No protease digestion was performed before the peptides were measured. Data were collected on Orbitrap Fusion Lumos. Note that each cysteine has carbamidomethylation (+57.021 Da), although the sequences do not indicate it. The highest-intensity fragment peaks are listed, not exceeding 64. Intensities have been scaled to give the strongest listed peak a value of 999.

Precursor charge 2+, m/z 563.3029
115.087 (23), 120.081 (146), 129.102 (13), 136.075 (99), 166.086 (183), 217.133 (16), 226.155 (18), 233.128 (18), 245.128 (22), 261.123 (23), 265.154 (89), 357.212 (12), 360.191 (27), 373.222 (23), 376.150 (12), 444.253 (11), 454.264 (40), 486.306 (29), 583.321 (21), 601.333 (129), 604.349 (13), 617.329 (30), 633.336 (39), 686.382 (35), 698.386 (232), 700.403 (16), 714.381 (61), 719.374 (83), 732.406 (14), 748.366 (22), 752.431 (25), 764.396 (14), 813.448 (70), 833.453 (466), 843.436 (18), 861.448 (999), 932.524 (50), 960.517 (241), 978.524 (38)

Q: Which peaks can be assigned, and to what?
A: imm. F = 120.081 | imm. Y = 136.075 | y(1) = 166.086 | a(2) = 217.133 | int(PK) = 226.155 | int(PY-CO) = 233.128 | b(2) = 245.128 | int(PY) = 261.123 | y(2) = 265.154 | int(KID) = 357.212 | int(PYV) = 360.191 | b(3) = 373.222 | int(DPY) = 376.150 | int(PKID) = 454.264 | b(4) = 486.306 | b(5)-H2O = 583.321 | b(5) = 601.333 | b(6) = 698.386 | int(PKIDPY) = 714.381 | a(7) = 833.453 | b(7)-H2O = 843.436 | b(7) = 861.448 | a(8) = 932.524 | b(8) = 960.517 | y(8) = 978.524

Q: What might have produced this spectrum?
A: FPKIDPYVF
Probability: 0.99

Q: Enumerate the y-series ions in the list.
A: y1, y2 and y8.